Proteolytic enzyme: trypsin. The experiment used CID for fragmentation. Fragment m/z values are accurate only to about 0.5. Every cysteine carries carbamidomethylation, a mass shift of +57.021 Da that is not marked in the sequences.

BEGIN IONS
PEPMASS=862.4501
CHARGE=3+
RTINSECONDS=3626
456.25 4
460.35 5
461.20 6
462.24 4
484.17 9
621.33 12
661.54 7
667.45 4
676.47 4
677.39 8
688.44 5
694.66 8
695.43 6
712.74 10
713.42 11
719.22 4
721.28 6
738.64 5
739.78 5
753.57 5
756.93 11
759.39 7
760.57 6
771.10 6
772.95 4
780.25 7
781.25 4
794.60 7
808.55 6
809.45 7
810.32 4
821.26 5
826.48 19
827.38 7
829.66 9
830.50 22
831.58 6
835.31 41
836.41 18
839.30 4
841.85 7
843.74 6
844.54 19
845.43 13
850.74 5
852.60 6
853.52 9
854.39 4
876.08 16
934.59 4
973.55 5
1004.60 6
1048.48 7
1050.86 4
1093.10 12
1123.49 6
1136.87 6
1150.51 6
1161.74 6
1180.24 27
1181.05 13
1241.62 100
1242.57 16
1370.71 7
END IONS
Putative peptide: IISSPLTM(+15.99)ASHGNVLNVPAYETVR
Certainty: 0.45
Close rivals: IISSPLTM(+15.99)ASHGNVINVPAYETVR, probability 0.45; anything else, probability 0.10
Ions assigned (best match): 667.45 [y(5)] | 835.31 [y(7)] | 934.59 [y(8)] | 1048.48 [y(9)] | 1161.74 [y(10)] | 1093.10 [y(20)++] | 1180.24 [y(22)++] | 712.74 [b(14)++] | 826.48 [b(16)++] | 876.08 [b(17)++] | 836.41 [y(7) isotope]